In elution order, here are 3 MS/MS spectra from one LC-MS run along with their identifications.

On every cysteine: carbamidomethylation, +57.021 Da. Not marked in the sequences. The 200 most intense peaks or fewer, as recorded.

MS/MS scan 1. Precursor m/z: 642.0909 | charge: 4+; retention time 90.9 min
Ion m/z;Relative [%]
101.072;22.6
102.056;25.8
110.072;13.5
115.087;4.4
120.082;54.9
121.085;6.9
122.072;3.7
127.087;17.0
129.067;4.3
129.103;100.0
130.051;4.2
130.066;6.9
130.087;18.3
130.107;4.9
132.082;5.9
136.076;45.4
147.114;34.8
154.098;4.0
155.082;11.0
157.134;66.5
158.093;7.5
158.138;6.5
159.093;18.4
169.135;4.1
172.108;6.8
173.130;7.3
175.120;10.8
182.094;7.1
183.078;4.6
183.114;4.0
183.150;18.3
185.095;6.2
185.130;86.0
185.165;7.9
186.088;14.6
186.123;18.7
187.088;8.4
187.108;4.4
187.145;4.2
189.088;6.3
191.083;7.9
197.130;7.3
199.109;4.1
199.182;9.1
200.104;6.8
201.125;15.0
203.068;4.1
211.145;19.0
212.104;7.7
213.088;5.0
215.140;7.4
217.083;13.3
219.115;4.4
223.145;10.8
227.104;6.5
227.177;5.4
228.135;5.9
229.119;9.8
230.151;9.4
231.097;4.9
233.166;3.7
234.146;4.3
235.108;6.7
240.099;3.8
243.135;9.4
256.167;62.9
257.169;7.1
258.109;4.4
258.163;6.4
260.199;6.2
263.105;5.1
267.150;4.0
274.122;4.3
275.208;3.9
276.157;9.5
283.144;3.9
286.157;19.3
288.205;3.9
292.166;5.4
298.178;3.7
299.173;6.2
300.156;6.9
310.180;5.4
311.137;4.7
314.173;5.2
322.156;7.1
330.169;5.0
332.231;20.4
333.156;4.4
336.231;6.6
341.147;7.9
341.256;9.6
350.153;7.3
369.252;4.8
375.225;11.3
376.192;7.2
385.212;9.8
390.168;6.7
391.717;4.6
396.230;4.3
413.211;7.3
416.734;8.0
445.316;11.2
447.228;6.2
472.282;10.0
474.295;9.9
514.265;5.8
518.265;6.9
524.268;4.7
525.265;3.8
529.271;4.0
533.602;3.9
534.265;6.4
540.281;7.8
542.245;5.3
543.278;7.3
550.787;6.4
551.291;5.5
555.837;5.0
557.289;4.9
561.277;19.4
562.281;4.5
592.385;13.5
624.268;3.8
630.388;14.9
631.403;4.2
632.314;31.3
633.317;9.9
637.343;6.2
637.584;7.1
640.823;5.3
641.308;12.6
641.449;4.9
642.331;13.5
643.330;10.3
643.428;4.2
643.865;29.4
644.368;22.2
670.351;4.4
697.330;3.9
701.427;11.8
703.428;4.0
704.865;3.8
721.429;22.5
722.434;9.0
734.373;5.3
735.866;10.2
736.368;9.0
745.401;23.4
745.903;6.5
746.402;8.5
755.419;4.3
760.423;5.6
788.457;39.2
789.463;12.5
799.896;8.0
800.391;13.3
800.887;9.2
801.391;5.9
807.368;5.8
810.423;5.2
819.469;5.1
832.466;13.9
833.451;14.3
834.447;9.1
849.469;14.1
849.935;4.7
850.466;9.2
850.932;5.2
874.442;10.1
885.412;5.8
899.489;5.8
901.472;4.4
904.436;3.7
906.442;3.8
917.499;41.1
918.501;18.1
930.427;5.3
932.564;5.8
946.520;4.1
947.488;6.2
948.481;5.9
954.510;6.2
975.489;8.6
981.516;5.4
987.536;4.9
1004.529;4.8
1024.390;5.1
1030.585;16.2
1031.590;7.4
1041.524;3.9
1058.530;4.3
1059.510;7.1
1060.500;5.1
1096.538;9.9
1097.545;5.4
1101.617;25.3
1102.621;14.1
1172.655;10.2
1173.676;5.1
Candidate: QAETKPEYKPLSDEVQEFIGKK isolated at M+1 (90%)
Modifications: none | Chemical formula: C115H182N28O38 | Calculated mass: 2563.3170 Da | Cleavages seen: 9 of 21
Fragment assignments: a1 101.072, immonium E 102.056, immonium F 120.082, immonium F iso1 121.085, y1-H2O 129.103, y1-NH3 130.087, immonium Y 136.076, y1 147.114, a2 172.108, b2-H2O 182.094, b2-NH3 183.078, b2 200.104, y2 275.208, int. PLS 298.178, b3-H2O 311.137, y3 332.231, int. PEY 390.168, y7-NH3++ 416.734, y4 445.316, int. EFIG 447.228, int. KPEY 518.265, b9-H2O++ 529.271, b5-H2O 540.281, int. PLSDE 542.245, y5 592.385, y16+++ 637.343, precursor-NH3++++ 637.584, y6 721.429, y6 iso1 722.434, b13-NH3++ 735.866, b13-NH3++ iso1 736.368, y13++ 745.401, y13++ iso1 745.903, y13++ iso2 746.402, b14-H2O++ 799.896, b14-NH3++ 800.391, b14-NH3++ iso1 800.887, b14-NH3++ iso2 801.391, y7-NH3 832.466, b8-NH3 930.427, b9-NH3 1058.530

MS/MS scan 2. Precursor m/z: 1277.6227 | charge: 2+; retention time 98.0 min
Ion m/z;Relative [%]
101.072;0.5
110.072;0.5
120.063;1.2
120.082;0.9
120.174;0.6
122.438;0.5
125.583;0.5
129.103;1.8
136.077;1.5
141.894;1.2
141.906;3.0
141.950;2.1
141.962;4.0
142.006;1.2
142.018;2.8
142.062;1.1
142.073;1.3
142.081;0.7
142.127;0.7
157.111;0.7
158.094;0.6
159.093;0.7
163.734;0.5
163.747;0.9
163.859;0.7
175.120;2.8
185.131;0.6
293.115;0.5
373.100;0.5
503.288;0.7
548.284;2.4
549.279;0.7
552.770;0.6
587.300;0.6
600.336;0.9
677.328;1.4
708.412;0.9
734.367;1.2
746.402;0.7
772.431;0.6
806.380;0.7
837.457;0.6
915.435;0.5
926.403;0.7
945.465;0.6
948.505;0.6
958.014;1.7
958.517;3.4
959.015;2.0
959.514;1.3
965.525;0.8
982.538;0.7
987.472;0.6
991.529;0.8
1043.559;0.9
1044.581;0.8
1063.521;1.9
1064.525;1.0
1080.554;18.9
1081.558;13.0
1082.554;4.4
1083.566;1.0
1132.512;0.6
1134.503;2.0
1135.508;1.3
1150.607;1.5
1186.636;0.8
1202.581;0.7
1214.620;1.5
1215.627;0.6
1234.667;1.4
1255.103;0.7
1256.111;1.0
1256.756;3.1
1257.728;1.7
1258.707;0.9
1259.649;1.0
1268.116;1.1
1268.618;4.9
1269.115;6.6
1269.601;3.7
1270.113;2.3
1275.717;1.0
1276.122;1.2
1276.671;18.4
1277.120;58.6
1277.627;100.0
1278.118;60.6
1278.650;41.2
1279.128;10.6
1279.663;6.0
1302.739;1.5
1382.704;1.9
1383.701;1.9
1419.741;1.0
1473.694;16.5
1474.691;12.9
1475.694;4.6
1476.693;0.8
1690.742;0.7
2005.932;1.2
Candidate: RFGYVQITDPIEAQEEEASQSR isolated at M+1 (90%)
Modifications: none | Chemical formula: C109H169N31O40 | Calculated mass: 2552.2143 Da | Cleavages seen: 7 of 21
Fragment assignments: immonium Q 101.072, immonium F 120.082, immonium Y 136.077, y1-H2O 157.111, y1-NH3 158.094, y1 175.120, y5 548.284, y6 677.328, b6-NH3 734.367, y7 806.380, b8-NH3 948.505, b8 965.525, b9-NH3 1063.521, b9-NH3 iso1 1064.525, b9 1080.554, b9 iso1 1081.558, b9 iso2 1082.554, b9 iso3 1083.566, y10 1134.503, y10 iso1 1135.508, precursor-H2O++ 1268.116, precursor-NH3++ 1268.618, precursor-NH3++ iso1 1269.115, precursor++ 1277.120, precursor++ iso1 1277.627, precursor++ iso2 1278.118, b12 1419.741, y13 1473.694, y13 iso1 1474.691, y13 iso2 1475.694, y13 iso3 1476.693

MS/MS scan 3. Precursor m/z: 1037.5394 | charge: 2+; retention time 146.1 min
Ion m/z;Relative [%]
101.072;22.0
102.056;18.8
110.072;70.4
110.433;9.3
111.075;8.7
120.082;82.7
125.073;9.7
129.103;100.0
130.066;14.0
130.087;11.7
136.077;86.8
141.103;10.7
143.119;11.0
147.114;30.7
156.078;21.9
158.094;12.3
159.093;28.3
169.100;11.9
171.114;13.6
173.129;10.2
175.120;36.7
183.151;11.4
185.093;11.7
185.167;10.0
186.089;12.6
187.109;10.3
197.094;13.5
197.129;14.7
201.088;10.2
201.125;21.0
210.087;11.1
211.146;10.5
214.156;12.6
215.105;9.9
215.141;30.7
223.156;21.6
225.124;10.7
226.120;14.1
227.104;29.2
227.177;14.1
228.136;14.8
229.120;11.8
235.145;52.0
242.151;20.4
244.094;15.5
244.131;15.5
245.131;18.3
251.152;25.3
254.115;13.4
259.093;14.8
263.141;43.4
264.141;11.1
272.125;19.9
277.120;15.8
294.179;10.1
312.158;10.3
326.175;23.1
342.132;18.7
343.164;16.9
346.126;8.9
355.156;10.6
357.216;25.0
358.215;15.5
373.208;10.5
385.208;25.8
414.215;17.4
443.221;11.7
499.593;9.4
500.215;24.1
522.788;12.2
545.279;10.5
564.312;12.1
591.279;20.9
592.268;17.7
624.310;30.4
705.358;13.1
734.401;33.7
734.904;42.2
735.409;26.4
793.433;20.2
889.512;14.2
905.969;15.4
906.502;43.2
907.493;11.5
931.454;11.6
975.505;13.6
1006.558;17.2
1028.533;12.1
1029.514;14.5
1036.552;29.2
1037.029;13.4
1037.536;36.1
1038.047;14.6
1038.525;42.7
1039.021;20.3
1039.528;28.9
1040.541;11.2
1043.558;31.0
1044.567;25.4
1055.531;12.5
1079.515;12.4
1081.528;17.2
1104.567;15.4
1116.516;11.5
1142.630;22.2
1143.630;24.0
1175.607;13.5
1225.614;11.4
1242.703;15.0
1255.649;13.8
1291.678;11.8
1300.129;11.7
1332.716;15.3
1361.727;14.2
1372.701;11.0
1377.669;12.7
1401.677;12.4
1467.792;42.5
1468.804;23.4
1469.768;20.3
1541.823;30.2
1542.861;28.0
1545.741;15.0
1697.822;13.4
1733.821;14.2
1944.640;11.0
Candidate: YVIDDPEVVHLTQEFLR isolated at M+1 (99%)
Modifications: none | Chemical formula: C95H145N23O29 | Calculated mass: 2072.0579 Da | Cleavages seen: 9 of 16
Fragment assignments: immonium Q 101.072, immonium E 102.056, immonium H 110.072, immonium H iso1 111.075, immonium F 120.082, immonium Y 136.077, y1-NH3 158.094, y1 175.120, a2 235.145, b2-H2O 245.131, b2 263.141, int. DPE 342.132, b3-H2O 358.215, y4 564.312, y12++ 734.401, y12++ iso1 734.904, y12++ iso2 735.409, y6 793.433, y15++ 905.969, y7 906.502, b8 931.454, precursor-NH3++ 1028.533, precursor++ 1037.029, precursor++ iso1 1037.536, y8 1043.558, y8 iso1 1044.567, y9 1142.630, y9 iso1 1143.630, y12 1467.792, y12 iso1 1468.804, y14 1697.822

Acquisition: Taxon: Candida albicans. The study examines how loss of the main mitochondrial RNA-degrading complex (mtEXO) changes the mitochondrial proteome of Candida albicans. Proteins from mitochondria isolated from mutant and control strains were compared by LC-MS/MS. Experimental condition: material: isolated mitochondria; extract: FASP trypsin digest. Proteolytic enzyme: trypsin. Acquisition details: instrument LTQ Orbitrap Elite, fragmentation HCD.